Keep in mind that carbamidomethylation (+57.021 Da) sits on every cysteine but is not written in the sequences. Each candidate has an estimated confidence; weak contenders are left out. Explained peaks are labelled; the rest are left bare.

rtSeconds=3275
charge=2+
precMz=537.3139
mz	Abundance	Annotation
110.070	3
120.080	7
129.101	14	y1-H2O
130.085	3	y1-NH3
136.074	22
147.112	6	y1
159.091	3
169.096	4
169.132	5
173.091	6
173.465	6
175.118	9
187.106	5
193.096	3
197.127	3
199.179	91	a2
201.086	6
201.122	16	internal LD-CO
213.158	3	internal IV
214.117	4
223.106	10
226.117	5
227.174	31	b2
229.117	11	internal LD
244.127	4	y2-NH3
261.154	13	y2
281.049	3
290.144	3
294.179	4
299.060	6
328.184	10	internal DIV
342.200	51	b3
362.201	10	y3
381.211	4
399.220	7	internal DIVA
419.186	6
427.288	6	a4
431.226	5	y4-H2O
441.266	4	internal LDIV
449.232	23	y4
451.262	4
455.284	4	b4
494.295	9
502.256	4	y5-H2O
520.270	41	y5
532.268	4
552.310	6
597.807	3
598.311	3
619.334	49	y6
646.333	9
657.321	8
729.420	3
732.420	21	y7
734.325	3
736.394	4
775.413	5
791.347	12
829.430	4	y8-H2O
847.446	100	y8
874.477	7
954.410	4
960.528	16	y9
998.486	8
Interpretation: LLDIVASTNK
Match probability: 0.99
Other contenders: none in contention
PTMs: none
Elemental formula: C47H84N12O16
Calculated monoisotopic mass: 1072.6128 Da
Explained intensity: 71%
Bonds covered: 9 of 9
Neutral mass: 1072.613 Da

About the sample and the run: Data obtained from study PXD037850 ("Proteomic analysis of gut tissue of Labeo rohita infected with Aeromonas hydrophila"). This sample is of Labeo rohita origin. Sample conditions: material: intestine tissue; treatment: vehicle (PBS injection); time: 48 hours post infection. Protease for the digest: trypsin. Instrument: Orbitrap Fusion, HCD.